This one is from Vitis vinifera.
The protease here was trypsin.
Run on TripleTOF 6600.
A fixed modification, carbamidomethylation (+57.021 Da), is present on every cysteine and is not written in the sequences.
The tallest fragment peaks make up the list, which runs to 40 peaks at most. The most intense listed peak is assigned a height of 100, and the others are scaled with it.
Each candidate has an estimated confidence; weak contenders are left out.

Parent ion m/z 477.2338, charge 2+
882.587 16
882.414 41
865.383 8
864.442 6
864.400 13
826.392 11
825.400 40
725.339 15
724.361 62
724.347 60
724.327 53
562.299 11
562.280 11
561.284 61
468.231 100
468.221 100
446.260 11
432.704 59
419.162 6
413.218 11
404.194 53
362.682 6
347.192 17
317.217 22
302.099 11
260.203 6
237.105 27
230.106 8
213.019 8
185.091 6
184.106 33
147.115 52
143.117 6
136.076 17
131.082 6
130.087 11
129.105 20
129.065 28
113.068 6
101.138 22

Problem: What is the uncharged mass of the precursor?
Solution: Neutral mass = 2 × (m/z − 1.00728) = 952.453 Da.

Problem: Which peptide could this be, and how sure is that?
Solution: AGTYDEGLK
Est. probability: 99%

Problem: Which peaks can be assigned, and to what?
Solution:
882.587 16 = ?
882.414 41 = y8+
865.383 8 = y8-NH3+
864.442 6 = ?
864.400 13 = y8-H2O+
826.392 11 = y7+ iso1
825.400 40 = y7+
725.339 15 = y6+ iso1
724.361 62 = ?
724.347 60 = y6+
724.327 53 = ?
562.299 11 = ?
562.280 11 = y5+ iso1
561.284 61 = y5+
468.231 100 = p-H2O++
468.221 100 = ?
446.260 11 = y4+
432.704 59 = y8-H2O++
419.162 6 = ?
413.218 11 = ?
404.194 53 = y7-H2O++
362.682 6 = y6++
347.192 17 = ?
317.217 22 = y3+
302.099 11 = DEG internal
260.203 6 = y2+
237.105 27 = ?
230.106 8 = b3+
213.019 8 = ?
185.091 6 = ?
184.106 33 = ?
147.115 52 = y1+
143.117 6 = ?
136.076 17 = imm Y
131.082 6 = ?
130.087 11 = y1-NH3+
129.105 20 = ?
129.065 28 = b2+
113.068 6 = ?
101.138 22 = ?

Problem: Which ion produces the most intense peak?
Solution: The peak at m/z 468.231 is the ion p-H2O++, which here means the whole peptide after loss of water.